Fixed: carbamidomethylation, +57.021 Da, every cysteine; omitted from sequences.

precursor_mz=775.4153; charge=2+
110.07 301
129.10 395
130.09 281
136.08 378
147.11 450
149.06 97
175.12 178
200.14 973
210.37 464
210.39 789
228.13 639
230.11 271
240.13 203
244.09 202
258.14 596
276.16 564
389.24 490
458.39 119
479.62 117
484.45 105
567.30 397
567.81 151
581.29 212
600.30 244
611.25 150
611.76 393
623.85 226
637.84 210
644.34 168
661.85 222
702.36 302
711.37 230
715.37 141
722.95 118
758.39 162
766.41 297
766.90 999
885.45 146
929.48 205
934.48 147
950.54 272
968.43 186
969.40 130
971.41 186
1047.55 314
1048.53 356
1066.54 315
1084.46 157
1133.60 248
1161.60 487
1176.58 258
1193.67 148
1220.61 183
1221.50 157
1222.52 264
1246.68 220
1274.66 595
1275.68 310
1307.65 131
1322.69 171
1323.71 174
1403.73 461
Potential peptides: unassigned
Observed mass: 1548.816 Da

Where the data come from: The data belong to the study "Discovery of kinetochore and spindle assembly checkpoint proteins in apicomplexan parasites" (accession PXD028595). Taxon: Plasmodium berghei anka. The study seeks kinetochore and spindle assembly checkpoint proteins in apicomplexan parasites, which lack most canonical kinetochore components. Tagged candidate proteins in Plasmodium berghei were immunoprecipitated and their interacting partners identified by LC-MS/MS, leading to nine new apicomplexan kinetochore proteins. Experimental condition: strain: ANKA; extract: immunoprecipitation (on-bead digest). MS/MS acquired on Q Exactive HF.